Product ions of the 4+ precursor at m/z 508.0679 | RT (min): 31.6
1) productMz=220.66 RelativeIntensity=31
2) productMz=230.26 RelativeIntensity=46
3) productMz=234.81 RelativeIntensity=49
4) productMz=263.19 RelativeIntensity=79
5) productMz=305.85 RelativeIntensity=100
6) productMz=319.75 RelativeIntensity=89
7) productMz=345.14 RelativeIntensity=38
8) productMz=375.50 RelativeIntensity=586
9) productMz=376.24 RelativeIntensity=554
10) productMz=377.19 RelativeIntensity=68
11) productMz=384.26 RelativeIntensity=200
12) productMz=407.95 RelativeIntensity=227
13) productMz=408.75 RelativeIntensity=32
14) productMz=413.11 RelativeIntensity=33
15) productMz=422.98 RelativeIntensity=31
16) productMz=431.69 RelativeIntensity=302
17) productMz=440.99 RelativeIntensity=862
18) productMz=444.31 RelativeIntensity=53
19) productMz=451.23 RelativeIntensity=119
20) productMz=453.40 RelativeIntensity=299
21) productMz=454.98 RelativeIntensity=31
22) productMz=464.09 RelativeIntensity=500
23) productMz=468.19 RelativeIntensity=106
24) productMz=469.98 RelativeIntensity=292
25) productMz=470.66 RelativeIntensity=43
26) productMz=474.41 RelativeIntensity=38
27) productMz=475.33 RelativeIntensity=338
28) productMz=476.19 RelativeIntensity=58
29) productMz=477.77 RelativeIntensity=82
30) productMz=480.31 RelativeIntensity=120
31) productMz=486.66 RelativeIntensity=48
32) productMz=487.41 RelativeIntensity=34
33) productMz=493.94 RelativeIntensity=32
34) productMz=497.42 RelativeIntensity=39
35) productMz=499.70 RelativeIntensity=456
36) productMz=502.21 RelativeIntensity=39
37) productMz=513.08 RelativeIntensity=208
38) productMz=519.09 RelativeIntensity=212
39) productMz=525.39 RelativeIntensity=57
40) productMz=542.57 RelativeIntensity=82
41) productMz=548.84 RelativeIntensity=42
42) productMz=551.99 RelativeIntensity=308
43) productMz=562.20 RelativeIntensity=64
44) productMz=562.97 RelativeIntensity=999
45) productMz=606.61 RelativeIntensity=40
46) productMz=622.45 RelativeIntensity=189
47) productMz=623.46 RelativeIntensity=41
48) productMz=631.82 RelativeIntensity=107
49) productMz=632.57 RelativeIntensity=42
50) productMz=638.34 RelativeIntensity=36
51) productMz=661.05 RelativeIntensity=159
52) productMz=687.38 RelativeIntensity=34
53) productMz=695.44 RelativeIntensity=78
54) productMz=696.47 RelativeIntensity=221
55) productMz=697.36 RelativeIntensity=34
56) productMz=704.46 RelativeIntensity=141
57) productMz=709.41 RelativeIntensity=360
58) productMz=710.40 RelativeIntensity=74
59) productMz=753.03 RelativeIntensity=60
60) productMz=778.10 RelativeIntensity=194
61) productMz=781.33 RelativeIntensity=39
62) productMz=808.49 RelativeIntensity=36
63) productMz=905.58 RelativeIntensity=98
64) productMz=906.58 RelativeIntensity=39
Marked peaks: y1 = 376.24, y2 = 475.33, y3 = 622.45, y4 = 709.41, y5 = 808.49, y6 = 905.58, y6++ = 453.40, y7++ = 631.82, y8++ = 696.47, y9++ = 753.03, b2 = 468.19, b3 = 525.39, b3++ = 263.19, b4 = 638.34, b4++ = 319.75, b5++ = 384.26, b6++ = 562.97, b6+++ = 375.50, b7+++ = 407.95, b8++ = 661.05, b8+++ = 440.99, b9++ = 704.46, b9+++ = 469.98, b10++ = 778.10, b10+++ = 519.09, b11+++ = 551.99, y1 13C = 377.19, y2 13C = 476.19, y3 13C = 623.46, y4 13C = 710.40, y6 13C = 906.58
Possible peptides: {"[+229.1629]-THGLEK[+229.1629]PVSFVK[+229.1629]": 0.99}
Mods: a TMT 6/10/11-plex tag on the N-terminus, a TMT 6/10/11-plex tag on K6 and a TMT 6/10/11-plex tag on K12; Molecular formula: C86[13C]12H160N19[15N]3O23; Precursor error: +4.2 ppm; Share of listed intensity explained: 71%; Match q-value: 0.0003; Protein: Neuroblastoma amplified sequence (Nbas, E9Q411); Protein's organism: Mus musculus; Precursor neutral mass: 2028.242 Da

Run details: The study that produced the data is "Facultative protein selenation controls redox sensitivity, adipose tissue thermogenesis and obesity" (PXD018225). Sample from Mus musculus. Proteolysis was carried out with trypsin. Instrument = LTQ Orbitrap Velos; fragmentation = CID. Fragments were measured at unit resolution, so match them within 0.5 m/z.